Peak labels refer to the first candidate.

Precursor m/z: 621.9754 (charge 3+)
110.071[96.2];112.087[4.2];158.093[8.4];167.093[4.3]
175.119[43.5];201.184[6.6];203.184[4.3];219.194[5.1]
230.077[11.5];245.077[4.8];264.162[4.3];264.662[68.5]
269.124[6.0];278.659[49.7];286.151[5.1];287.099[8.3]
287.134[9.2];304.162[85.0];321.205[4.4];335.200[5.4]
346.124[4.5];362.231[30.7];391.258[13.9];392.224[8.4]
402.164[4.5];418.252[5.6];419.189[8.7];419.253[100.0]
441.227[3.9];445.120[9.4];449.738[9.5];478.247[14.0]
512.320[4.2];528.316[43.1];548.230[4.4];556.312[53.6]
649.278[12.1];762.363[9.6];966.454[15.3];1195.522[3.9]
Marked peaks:
| m/z | ion |
|---|---|
| 175.12 | y1 |
| 304.16 | y2 |
| 419.19 | y3 |
| 548.23 | y4 |
| 649.28 | y5 |
| 762.36 | y6 |
| 966.45 | y8 |
| 1195.52 | y10 |
| 362.23 | b1 |
| 419.25 | b2 |
| 556.31 | b3 |
| 278.66 | b3²⁺ |
| 335.20 | b4²⁺ |
| 392.22 | b5²⁺ |
| 449.74 | b6²⁺ |
| 478.25 | b7²⁺ |
| 158.09 | y1-NH3 |
| 286.15 | y2-H2O |
| 287.13 | y2-NH3 |
| 402.16 | y3-NH3 |
| 441.23 | b6-NH3²⁺ |
| 391.26 | a2 |
| 528.32 | a3 |
| 230.08 | internal ND |
| 245.08 | internal ED |
| 287.10 | internal NDG |
| 346.12 | internal TED |
| 110.07 | H immonium |
| 112.09 | R-NH3 immonium |
Leading candidate: (itraq8)-GGHINDGFLTEDER
Conf.: 99%
Elemental formula: C72[13C]7H122N23[15N]O28 | Calculated monoisotopic mass: 1862.9066 Da | Error: -1.2 ppm | Explained intensity: 85% | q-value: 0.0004 | From protein: Collectrin (Cltrn, Q9ESG3)

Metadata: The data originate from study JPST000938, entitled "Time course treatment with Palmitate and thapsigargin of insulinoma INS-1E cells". Material from Rattus rattus was analysed. Experimental condition: material: INS-1E insulinoma cells; strain: INS-1E. Digestion protease: trypsin. Acquisition: HCD on LTQ Orbitrap Velos.